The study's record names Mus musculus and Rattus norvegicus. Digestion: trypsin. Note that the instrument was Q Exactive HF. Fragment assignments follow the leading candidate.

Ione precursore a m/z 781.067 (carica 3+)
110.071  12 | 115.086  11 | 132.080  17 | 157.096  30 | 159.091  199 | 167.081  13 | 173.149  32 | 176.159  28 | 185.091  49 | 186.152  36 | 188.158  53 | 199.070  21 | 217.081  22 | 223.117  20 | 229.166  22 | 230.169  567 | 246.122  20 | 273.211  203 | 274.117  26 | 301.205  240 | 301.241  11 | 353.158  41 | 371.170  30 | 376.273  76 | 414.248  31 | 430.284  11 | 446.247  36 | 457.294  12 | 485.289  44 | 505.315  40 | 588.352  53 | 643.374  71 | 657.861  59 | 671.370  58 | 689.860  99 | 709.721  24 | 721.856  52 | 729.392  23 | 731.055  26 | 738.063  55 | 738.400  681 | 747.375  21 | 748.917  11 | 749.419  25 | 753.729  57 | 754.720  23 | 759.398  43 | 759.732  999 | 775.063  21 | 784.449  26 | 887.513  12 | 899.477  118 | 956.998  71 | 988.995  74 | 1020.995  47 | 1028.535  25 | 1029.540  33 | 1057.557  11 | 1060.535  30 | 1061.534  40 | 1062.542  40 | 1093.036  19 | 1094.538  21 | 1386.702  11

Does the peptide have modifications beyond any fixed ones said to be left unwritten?
Yes, it carries a TMT 6/10/11-plex tag on the N-terminus, oxidation on M12, oxidation on M14 and a TMT 6/10/11-plex tag on K16.

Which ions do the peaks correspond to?
376.273  y1 +K[TMT6plex]
505.315  y2 +E
721.856  y10²⁺
1020.995  y15²⁺
301.205  b1 +[TMT6plex]-A
485.289  b3 +PS
671.370  b4 +W
784.449  b5 +I
899.477  b6 +D
1386.702  b11
588.352  y3-CH4SO
689.860  y10-CH4SO²⁺
988.995  y15-CH4SO²⁺
273.211  a1
457.294  a3
643.374  a4
759.732  parent-CH4SO³⁺
775.063  parent-H2O³⁺
353.158  internal PSW-H2O
371.170  internal PSW
159.091  imm(W)
230.169  whole tag

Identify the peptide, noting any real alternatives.
[TMT6plex]-APSWIDTGLSEM[Oxidation]RM[Oxidation]EK[TMT6plex]
ID confidence: firm